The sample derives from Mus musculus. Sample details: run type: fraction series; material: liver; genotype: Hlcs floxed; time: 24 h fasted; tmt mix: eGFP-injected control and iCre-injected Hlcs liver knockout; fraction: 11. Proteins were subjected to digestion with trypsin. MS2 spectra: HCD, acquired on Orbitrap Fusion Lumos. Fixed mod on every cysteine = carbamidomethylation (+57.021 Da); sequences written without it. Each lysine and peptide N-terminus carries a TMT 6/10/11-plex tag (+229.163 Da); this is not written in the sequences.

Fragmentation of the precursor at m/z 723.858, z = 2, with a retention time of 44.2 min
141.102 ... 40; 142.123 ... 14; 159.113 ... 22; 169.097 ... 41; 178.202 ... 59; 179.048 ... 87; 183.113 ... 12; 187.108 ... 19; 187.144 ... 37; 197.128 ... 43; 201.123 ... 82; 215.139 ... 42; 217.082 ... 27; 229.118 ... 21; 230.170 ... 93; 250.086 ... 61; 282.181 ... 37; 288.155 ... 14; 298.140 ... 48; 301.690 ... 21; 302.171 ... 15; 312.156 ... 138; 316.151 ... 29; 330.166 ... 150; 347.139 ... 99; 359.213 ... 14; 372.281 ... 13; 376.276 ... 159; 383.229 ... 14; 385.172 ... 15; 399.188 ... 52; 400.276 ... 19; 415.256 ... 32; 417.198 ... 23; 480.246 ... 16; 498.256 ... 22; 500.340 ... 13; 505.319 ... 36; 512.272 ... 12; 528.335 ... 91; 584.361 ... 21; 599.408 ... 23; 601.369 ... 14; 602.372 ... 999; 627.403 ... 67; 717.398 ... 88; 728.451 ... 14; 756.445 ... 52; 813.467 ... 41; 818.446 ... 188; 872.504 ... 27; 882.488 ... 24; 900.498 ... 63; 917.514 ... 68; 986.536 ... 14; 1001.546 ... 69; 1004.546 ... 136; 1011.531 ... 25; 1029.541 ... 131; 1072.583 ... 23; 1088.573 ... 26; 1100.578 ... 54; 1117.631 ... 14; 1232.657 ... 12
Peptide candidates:
1. GLQVEGSEAPAC (prob. 0.99)
Molecular formula: C57[13C]4H100N15[15N]O22S; Theoretical neutral mass: 1445.7023 Da; Bond coverage: 10 of 11; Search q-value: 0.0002; Protein match: Thimet oligopeptidase (Thop1, Q8C1A5); Species: Mus musculus; Neutral mass: 1445.701 Da; Residues whose order the peaks leave open: G1-L2
Interpreted peaks: y1 179.048, whole tag 230.170, y2 250.086, int(EAP) 298.140, y3 347.139, a2 372.281, int(SEAP) 385.172, b2 400.276, a3 500.340, b3 528.335, a4 599.408, b4 627.403, a5 728.451, b5 756.445, b6 813.467, a7 872.504, b7-H2O 882.488, b7 900.498, a8 1001.546, b8-H2O 1011.531, b8 1029.541, a9 1072.583, b9 1100.578